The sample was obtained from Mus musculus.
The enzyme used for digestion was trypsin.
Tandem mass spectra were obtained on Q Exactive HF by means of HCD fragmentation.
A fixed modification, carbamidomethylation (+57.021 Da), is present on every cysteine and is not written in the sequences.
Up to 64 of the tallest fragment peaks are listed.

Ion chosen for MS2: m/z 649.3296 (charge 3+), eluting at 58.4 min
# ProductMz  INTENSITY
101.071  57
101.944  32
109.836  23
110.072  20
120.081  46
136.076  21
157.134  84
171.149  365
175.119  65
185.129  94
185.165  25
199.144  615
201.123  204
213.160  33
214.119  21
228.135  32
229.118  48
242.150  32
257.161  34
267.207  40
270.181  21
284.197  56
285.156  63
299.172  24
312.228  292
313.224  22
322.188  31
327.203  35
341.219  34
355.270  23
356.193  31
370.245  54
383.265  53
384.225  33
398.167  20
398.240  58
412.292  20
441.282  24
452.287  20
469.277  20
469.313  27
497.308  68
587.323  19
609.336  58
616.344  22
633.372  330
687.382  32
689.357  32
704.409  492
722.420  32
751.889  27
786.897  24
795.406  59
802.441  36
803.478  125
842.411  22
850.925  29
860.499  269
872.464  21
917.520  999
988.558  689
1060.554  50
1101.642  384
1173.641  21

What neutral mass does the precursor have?
Computed: 1944.967 Da. Method: (m/z − 1.00728) × 3.

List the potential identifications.
DLQSSNQLSNHISSLFR - high

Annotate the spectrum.
y1: 175.12
y2: 322.19
y5: 609.34
y6: 722.42
y9: 1060.55
y10: 1173.64
y10^2: 587.32
y13^2: 751.89
y14^2: 795.41
b2: 229.12
y6-18: 704.41
y14-17^2: 786.90
y15-17^2: 850.93
a2: 201.12
Imm-Q: 101.07
Imm-H: 110.07
Imm-F: 120.08

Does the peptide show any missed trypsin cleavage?
No site was missed.